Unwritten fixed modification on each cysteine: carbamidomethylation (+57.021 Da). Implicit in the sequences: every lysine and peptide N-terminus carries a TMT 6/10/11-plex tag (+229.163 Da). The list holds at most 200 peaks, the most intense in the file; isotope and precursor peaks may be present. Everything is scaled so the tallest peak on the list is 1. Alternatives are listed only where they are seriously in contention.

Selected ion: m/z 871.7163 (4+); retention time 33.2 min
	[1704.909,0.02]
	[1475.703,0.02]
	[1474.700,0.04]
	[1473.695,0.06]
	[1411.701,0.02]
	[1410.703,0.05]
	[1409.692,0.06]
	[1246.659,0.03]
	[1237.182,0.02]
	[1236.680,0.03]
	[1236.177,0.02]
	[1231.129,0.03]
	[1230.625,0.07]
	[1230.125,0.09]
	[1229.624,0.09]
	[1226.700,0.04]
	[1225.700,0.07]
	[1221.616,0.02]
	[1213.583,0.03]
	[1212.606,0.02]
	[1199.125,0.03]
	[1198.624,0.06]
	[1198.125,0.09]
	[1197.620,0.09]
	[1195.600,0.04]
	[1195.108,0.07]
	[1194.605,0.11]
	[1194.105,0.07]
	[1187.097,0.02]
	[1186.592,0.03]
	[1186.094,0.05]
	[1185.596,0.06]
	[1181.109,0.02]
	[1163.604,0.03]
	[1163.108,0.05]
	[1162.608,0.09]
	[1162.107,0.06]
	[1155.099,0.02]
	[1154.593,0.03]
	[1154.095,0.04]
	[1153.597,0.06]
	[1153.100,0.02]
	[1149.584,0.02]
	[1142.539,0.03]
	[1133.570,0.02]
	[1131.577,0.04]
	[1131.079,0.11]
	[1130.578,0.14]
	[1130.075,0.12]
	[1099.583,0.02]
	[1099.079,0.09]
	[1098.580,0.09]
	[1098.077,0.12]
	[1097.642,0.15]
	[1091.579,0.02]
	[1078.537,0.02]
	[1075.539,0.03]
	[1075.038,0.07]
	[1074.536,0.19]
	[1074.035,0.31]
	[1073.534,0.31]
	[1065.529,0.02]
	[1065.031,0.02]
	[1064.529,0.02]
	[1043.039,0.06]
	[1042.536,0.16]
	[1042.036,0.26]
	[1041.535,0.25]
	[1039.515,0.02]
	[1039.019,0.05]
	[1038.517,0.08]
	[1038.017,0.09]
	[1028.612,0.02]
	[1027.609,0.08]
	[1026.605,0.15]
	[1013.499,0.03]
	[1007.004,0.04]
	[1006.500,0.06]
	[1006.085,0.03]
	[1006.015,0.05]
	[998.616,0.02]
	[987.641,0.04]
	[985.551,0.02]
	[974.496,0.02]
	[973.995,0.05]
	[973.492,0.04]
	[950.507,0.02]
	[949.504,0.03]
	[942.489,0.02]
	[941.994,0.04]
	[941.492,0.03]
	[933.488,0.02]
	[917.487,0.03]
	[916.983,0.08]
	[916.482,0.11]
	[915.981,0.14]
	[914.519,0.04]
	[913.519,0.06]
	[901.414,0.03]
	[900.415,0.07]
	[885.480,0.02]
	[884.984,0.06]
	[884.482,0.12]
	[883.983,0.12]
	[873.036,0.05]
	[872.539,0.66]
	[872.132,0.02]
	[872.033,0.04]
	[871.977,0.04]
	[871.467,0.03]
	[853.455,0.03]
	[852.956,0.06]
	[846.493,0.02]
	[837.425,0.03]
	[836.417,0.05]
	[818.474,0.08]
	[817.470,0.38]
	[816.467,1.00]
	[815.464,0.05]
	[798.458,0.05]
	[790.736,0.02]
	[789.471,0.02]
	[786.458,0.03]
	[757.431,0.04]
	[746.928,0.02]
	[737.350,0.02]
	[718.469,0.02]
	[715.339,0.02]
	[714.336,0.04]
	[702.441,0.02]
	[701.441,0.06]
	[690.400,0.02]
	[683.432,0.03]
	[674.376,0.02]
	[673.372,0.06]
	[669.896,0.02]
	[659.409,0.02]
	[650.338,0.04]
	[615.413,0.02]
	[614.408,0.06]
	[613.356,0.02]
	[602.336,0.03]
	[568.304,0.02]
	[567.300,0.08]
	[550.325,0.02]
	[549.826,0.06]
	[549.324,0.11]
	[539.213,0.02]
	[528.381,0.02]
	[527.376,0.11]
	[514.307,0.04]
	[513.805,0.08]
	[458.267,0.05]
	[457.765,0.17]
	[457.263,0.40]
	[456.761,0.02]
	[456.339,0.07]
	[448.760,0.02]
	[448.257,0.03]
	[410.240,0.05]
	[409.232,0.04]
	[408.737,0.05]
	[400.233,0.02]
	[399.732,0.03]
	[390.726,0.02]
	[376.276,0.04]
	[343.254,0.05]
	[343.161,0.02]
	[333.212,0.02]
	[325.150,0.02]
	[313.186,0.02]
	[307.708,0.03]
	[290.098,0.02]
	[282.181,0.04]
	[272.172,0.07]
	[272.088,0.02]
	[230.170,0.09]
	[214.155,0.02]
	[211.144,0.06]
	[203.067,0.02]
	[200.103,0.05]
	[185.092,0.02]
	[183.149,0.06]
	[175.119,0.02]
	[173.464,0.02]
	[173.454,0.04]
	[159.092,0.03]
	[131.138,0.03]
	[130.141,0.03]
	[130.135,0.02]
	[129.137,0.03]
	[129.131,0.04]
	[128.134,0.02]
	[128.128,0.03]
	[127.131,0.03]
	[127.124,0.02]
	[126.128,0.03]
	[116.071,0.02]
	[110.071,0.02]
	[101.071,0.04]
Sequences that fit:
  LLASSDPLAQIAEDKPYAELWM(ox)GTHPR (99%)
Theoretical neutral mass: 3482.8274 Da
Precursor error: +2.5 ppm
Share of listed intensity explained: 75%
Precursor neutral mass: 3482.836 Da
Residues whose order the peaks leave open: P16-Y17, G23-T24
Fragment matches: y1 +R = 175.119, y2 +P = 272.172, y3 +H = 409.232, y5 +GT = 567.300, y6 +M(ox) = 714.336, y7 +W = 900.415, y8 +L = 1013.499, y9 +E = 1142.539, y10 +A = 1213.583, y12 +PY = 1473.695, y12 2+ = 737.350, y13 2+ +K = 915.981, y14 2+ +D = 973.492, y15 2+ +E = 1038.017, y16 2+ +A = 1073.534, y17 2+ +I = 1130.075, y18 2+ +Q = 1194.105, y19 2+ +A = 1229.624, b1 +L = 343.254, b2 +L = 456.339, b3 +A = 527.376, b4 +S = 614.408, b5 +S = 701.441, b6 +D = 816.467, b7 +P = 913.519, b8 +L = 1026.605, b9 +A = 1097.642, b10 +Q = 1225.700, b15 2+ = 1006.085, b19 2+ = 1236.177, y6-CH4SO = 650.338, y7-CH4SO = 836.417, y8-CH4SO = 949.504, y9-CH4SO = 1078.537, y10-CH4SO = 1149.584, y12-CH4SO = 1409.692, y13-CH4SO 2+ = 883.983, y14-CH4SO 2+ = 941.492, y15-CH4SO 2+ = 1006.015, y16-CH4SO 2+ = 1041.535, y16-H2O 2+ = 1064.529, y17-CH4SO 2+ = 1098.077, y18-CH4SO 2+ = 1162.107, y18-NH3 2+ = 1185.596, y19-CH4SO 2+ = 1197.620, b5-H2O = 683.432, b6-H2O = 798.458, int. PL-CO = 183.149, int. AQ = 200.103, int. SD = 203.067, int. PL = 211.144, int. SSD-H2O = 272.088, int. PLA = 282.181, int. SSD = 290.098, int. LAQ = 313.186, int. PLAQ = 410.240, int. EDK = 602.336, int. AEDK = 673.372, immonium Q = 101.071, immonium H = 110.071, immonium W = 159.092, whole tag = 230.170, tag reporter = 126.128, tag reporter = 127.124, tag reporter = 127.131, tag reporter = 128.128, tag reporter = 128.134, tag reporter = 129.131, tag reporter = 129.137, tag reporter = 130.135, tag reporter = 130.141, tag reporter = 131.138, b3 iso1 = 528.381, y5 iso1 = 568.304, b4 iso1 = 615.413, int. AEDK iso1 = 674.376, b5 iso1 = 702.441, y6 iso1 = 715.339, b6 iso1 = 817.470, b6 iso2 = 818.474, y7-CH4SO iso1 = 837.425, y13-CH4SO 2+ iso1 = 884.482, y13-CH4SO 2+ iso2 = 884.984, y13-CH4SO 2+ iso3 = 885.480, y7 iso1 = 901.414, b7 iso1 = 914.519, y13 2+ iso1 = 916.482, y13 2+ iso2 = 916.983, y13 2+ iso3 = 917.487, y14-CH4SO 2+ iso1 = 941.994, y14-CH4SO 2+ iso2 = 942.489, y8-CH4SO iso1 = 950.507, y14 2+ iso1 = 973.995, y14 2+ iso2 = 974.496, b8 iso1 = 1027.609, b8 iso2 = 1028.612, y15 2+ iso1 = 1038.517, y15 2+ iso2 = 1039.019, y15 2+ iso3 = 1039.515, y16-CH4SO 2+ iso1 = 1042.036, y16-CH4SO 2+ iso2 = 1042.536, y16-CH4SO 2+ iso3 = 1043.039, y16-H2O 2+ iso1 = 1065.031, y16-H2O 2+ iso2 = 1065.529, y16 2+ iso1 = 1074.035, y16 2+ iso2 = 1074.536, y16 2+ iso3 = 1075.038, y17-CH4SO 2+ iso1 = 1098.580, y17-CH4SO 2+ iso2 = 1099.079, y17-CH4SO 2+ iso3 = 1099.583, y17 2+ iso1 = 1130.578, y17 2+ iso2 = 1131.079, y17 2+ iso3 = 1131.577, y18-CH4SO 2+ iso1 = 1162.608, y18-CH4SO 2+ iso2 = 1163.108, y18-CH4SO 2+ iso3 = 1163.604, y18-NH3 2+ iso1 = 1186.094, y18-NH3 2+ iso2 = 1186.592, y18-NH3 2+ iso3 = 1187.097, y18 2+ iso1 = 1194.605, y18 2+ iso2 = 1195.108, y18 2+ iso3 = 1195.600, y19-CH4SO 2+ iso1 = 1198.125, y19-CH4SO 2+ iso2 = 1198.624, y19-CH4SO 2+ iso3 = 1199.125, b10 iso1 = 1226.700, y19 2+ iso1 = 1230.125, y19 2+ iso2 = 1230.625, y19 2+ iso3 = 1231.129, b19 2+ iso1 = 1236.680, b19 2+ iso2 = 1237.182, y12-CH4SO iso1 = 1410.703, y12-CH4SO iso2 = 1411.701, y12 iso1 = 1474.700, y12 iso2 = 1475.703

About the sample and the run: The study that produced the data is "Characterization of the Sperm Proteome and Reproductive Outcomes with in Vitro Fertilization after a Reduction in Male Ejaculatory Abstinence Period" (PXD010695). Sampled organism(s): Homo sapiens. Experimental condition: material: sperm from semen; clinical group: normal. The proteins underwent trypsin digestion. The mass spectrometer used was Orbitrap Fusion, with HCD as the fragmentation method.